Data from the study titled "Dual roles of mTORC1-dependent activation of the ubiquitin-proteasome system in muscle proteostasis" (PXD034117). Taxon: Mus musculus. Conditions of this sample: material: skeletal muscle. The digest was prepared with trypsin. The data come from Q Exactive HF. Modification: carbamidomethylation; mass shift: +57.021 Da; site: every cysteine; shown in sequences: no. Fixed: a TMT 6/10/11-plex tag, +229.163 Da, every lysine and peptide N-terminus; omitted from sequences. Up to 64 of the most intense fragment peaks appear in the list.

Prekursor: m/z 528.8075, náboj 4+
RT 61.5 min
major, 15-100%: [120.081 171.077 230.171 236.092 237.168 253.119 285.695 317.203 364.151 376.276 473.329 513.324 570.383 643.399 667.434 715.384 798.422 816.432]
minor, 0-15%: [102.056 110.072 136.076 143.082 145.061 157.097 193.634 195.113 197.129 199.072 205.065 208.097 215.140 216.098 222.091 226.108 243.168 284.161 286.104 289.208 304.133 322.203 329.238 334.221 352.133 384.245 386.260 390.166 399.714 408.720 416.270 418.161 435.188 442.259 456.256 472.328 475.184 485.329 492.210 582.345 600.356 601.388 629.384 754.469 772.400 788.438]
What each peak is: 145.06: SG internal, 195.11: PP internal, 197.13: PV internal, 215.14: TL internal, 216.10: SGA internal, 230.17: tag ion, 237.17: y2²⁺, 284.16: PVS internal, 285.70: y3²⁺, 289.21: a1, 317.20: b1, 334.22: y4²⁺, 376.28: y1, 386.26: a2, 473.33: y2, 485.33: a3, 513.32: b3, 570.38: y3, 582.35: b4-H2O, 600.36: b4, 667.43: y4, 715.38: b5, 754.47: y5, 788.44: a6, 798.42: b6-H2O, 816.43: b6
What it could be: {"SPVSDTLSGALTSPPPK": "99%"}
Elemental formula: C88[13C]8H160N20[15N]2O30; Precursor error: +6.1 ppm; Backbone bonds with an ion: 10 of 16; Source protein: Nascent polypeptide-associated complex subunit alpha, muscle-specific form (Naca, P70670); Location: 951-967